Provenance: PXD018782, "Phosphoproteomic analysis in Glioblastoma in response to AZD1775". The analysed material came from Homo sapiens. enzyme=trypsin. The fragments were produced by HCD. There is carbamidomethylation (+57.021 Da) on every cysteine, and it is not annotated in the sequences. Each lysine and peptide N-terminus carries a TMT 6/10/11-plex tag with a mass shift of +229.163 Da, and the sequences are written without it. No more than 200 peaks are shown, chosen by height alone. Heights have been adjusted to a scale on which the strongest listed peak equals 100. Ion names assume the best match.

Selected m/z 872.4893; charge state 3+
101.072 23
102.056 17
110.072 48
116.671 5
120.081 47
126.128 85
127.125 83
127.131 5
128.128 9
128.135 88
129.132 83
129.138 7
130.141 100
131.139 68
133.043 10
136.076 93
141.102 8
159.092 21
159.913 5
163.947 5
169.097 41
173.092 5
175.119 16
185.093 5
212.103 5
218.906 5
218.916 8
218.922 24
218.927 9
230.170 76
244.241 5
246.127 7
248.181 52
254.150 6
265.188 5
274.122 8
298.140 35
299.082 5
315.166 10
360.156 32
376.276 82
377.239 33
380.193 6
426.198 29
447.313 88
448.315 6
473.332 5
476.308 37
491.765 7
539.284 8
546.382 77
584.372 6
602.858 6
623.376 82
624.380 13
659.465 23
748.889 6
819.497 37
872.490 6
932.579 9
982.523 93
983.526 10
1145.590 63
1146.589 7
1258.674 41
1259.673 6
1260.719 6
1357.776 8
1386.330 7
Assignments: 376.276 y1+ +K, 447.313 y2+ +A, 546.382 y3+ +V, 659.465 y4+ +I, 819.497 y5+ +C, 932.579 y6+ +L, 1260.719 y9+ +AEQ, 1357.776 y10+ +P, 377.239 b1+ +F, 476.308 b2+ +V, 623.376 b3+ +F, 982.523 b6+ +PFD, 1145.590 b7+ +Y, 1258.674 b8+ +L, 141.102 internal PA-CO, 169.097 internal PA, 246.127 internal LC-CO, 274.122 internal LC, 298.140 internal PAE, 360.156 internal PFD, 426.198 internal PAEQ, 539.284 internal PAEQL, 101.072 imm. Q, 102.056 imm. E, 120.081 imm. F, 133.043 imm. C(cam), 136.076 imm. Y, 230.170 intact tag, 126.128 reporter ion, 127.125 reporter ion, 127.131 reporter ion, 128.128 reporter ion, 128.135 reporter ion, 129.132 reporter ion, 129.138 reporter ion, 130.141 reporter ion, 131.139 reporter ion, 448.315 y2+ 13C, 624.380 b3+ 13C, 983.526 b6+ 13C, 1146.589 b7+ 13C, 1259.673 b8+ 13C
Leading candidate: FVFPFDYLPAEQLCIVAK
Conf.: 0.99
Modified residues: only the fixed ones; Monoisotopic mass: 2614.4275 Da; Precursor mass error: +7.1 ppm; Intensity explained: 85%; Cleavages seen: 13 of 17; Taxon: Homo sapiens